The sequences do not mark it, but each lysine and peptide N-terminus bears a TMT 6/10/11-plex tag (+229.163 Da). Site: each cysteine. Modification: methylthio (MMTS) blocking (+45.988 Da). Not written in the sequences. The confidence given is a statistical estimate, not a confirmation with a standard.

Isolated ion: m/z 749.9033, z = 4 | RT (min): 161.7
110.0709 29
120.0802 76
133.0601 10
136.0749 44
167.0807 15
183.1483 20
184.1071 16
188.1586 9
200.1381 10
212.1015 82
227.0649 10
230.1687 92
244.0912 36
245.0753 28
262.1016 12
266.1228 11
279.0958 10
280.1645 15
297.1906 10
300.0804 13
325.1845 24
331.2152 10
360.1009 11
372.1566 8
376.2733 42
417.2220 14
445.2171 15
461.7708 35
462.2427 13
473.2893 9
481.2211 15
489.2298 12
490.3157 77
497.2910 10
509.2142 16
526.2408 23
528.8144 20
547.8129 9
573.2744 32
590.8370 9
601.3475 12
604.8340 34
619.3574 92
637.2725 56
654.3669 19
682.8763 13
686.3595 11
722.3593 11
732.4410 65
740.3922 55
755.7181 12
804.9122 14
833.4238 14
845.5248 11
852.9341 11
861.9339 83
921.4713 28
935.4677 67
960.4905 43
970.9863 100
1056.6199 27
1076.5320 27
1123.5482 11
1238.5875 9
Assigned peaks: 376.27 = y1 +K | 490.32 = y2 +N | 619.36 = y3 +E | 732.44 = y4 +L | 845.52 = y5 +I | 1056.62 = y7 +PN | 528.81 = y7²⁺ | 461.77 = b4²⁺ | 497.29 = b5²⁺ +A | 547.81 = b6²⁺ +T | 604.83 = b7²⁺ +N | 654.37 = b8²⁺ +V | 682.88 = b9²⁺ +G | 740.39 = b10²⁺ +D | 804.91 = b11²⁺ +E | 833.42 = b12²⁺ +G | 861.93 = b13²⁺ +G | 935.47 = b14²⁺ +F | 970.99 = b15²⁺ +A | 1076.53 = b17²⁺ +PN | 473.29 = y2-NH3 | 601.35 = y3-H2O | 852.93 = b13-H2O²⁺ | 184.11 = int(PN-CO) | 212.10 = int(PN) | 227.06 = int(DE-H2O) | 244.09 = int(EN) | 245.08 = int(DE) | 325.18 = int(PNI) | 120.08 = imm F | 136.07 = imm Y | 230.17 = cleaved tag
Leading candidate: YGKDATNVGDEGGFAPNILENK
P(correct): 0.99
Formula: C124[13C]12H213N30[15N]3O42; Calculated monoisotopic mass: 2995.5860 Da; Explained intensity: 70%; Bonds covered: 17 of 21; Stretches of unproven order: Y1-D4, P16-N17

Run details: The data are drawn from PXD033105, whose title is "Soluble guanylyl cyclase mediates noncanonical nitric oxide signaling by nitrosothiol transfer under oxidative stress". Species listed for the study: Mus musculus and Rattus norvegicus. Proteins were cut into peptides with trypsin. The instrument in this experiment was Q Exactive HF.